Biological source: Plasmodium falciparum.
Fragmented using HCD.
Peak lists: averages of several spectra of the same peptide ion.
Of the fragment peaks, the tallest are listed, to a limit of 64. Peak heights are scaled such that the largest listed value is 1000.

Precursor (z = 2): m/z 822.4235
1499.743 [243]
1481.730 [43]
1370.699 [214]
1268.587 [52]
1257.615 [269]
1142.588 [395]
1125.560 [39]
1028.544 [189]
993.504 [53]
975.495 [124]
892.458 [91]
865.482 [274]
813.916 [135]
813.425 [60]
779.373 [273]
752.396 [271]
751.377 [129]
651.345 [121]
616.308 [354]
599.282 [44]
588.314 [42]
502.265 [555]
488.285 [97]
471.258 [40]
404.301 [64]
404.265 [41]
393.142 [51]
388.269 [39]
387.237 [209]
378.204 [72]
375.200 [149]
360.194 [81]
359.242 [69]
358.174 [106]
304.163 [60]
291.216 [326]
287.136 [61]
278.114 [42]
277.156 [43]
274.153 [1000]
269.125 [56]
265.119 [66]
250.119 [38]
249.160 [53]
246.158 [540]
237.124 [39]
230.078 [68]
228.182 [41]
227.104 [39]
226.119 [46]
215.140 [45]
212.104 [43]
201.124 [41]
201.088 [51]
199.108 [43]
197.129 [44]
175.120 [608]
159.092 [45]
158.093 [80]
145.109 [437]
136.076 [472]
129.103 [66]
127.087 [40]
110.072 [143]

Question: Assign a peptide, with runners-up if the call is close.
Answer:
1. (+144.10)-EIDNYLTYIAER: high

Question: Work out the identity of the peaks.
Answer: immonium Y = 136.076, cleaved tag = 145.109, y1-NH3+ = 158.093, y1+ = 175.120, internal-LT-H2O = 197.129, internal-AE = 201.088, internal-LT = 215.140, internal-DN = 230.078, internal-TY-CO = 237.124, a1+ = 246.158, internal-YL-CO = 249.160, internal-NY-CO = 250.119, internal-TY = 265.119, b1+ = 274.153, internal-YL = 277.156, internal-NY = 278.114, y2-NH3+ = 287.136, y2+ = 304.163, y3-NH3+ = 358.174, a2+ = 359.242, internal-YLT-H2O = 360.194, y3+ = 375.200, internal-YLT = 378.204, b2+ = 387.237, internal-DNY = 393.142, y4-NH3+ = 471.258, y4+ = 488.285, b3+ = 502.265, a4+ = 588.314, b4-NH3+ = 599.282, b4+ = 616.308, y5+ = 651.345, a5+ = 751.377, y6+ = 752.396, b5+ = 779.373, p-H2O++ = 813.425, p-NH3++ = 813.916, y7+ = 865.482, b6+ = 892.458, b7-H2O+ = 975.495, b7+ = 993.504, y8+ = 1028.544, y9-NH3+ = 1125.560, y9+ = 1142.588, y10+ = 1257.615, y11+ = 1370.699